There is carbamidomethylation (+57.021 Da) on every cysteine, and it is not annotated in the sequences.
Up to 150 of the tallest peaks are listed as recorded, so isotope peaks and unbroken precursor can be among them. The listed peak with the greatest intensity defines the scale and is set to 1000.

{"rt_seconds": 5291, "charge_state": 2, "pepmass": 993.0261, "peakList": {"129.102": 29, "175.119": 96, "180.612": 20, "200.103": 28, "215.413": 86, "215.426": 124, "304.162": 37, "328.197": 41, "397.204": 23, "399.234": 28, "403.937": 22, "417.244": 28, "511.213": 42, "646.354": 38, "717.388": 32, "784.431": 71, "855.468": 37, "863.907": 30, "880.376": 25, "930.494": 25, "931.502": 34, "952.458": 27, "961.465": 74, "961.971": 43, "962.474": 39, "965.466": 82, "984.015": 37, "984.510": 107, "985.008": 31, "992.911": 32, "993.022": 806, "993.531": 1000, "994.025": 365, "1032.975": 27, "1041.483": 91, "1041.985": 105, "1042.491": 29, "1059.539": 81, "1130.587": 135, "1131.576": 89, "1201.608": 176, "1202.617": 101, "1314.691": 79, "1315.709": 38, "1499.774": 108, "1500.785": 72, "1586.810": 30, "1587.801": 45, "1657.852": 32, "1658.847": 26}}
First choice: KAQASGQLAAENVATQLER
Posterior probability: 0.99
Modifications: none
Molecular formula: C82H141N27O30
Precursor mass error: +2.0 ppm
Explained intensity: 77%
Cleavages seen: 13 of 18
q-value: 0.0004
Order not shown by the fragments: K1-Q3, G6-Q7, N12-V13, T15-Q16
Peak identities: 175.119 is y1; 200.103 is internal AQ; 304.162 is y2; 328.197 is b3; 399.234 is b4; 417.244 is y3; 646.354 is y5; 717.388 is y6; 784.431 is b8; 855.468 is b9; 930.494 is y8; 984.015 is precursor-H2O++; 984.510 is precursor-NH3++; 985.008 is precursor-NH3++ 13C; 993.022 is precursor++; 993.531 is precursor++ 13C; 994.025 is precursor++ 13C2; 1059.539 is y9; 1130.587 is y10; 1201.608 is y11; 1202.617 is y11 13C; 1314.691 is y12; 1499.774 is y14; 1500.785 is y14 13C; 1586.810 is y15; 1587.801 is y15 13C; 1657.852 is y16; 1658.847 is y16 13C

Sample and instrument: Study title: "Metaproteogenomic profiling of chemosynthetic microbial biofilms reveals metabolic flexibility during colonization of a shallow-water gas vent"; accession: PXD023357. Metaproteogenomic study of filamentous chemosynthetic microbial biofilms at a shallow-water CO2/H2S gas vent, comparing a young biofilm (grown 4 days on glass slides) with an established filament community on rocks. One sample of each stage was analysed by label-free metaproteomics, with metagenomes used for protein identification. Recorded for this sample: organism: microbial mat metagenome (Epsilon- and Gammaproteobacteria); material: filamentous microbial biofilm; setting: shallow-water marine gas vent, about 3 m depth; extract: total protein, Laemmli buffer and urea, in-gel trypsin digest; method: label-free nanoLC-MS/MS, C18, Q Exactive HF, data-dependent acquisition. Proteins were proteolysed with trypsin.